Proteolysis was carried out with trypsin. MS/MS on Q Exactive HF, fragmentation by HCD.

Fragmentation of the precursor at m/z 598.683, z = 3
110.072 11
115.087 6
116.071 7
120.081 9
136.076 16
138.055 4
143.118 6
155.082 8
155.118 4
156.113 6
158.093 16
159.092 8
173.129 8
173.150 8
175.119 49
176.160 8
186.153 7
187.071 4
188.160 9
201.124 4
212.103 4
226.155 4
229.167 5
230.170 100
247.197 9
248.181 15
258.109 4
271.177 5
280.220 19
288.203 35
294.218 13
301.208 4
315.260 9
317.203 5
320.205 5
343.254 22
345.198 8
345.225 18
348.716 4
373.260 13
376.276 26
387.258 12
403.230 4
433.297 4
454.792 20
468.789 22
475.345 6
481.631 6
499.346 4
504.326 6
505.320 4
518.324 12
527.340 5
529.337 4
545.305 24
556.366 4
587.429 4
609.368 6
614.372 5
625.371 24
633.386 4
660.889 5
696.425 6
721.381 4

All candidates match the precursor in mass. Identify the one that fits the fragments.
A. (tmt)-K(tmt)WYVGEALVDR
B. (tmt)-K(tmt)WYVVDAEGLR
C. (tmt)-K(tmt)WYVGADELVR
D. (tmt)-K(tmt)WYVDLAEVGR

B ((tmt)-K(tmt)WYVVDAEGLR). A count of matched b and y ions gives 6 for A, 11 for B, 6 for C and 6 for D.

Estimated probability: 99%
Fragment ions: y1+ 175.119; y2+ 288.203; y3+ 345.225; y5+ 545.305; b1+ 587.429; b1++ 294.218; b2++ 387.258; b3++ 468.789; b4++ 518.324; b6++ 625.371; b7++ 660.889; y1-NH3+ 158.093; y2-NH3+ 271.177; int. AEG 258.109; Y immonium 136.076; W immonium 159.092; intact tag 230.170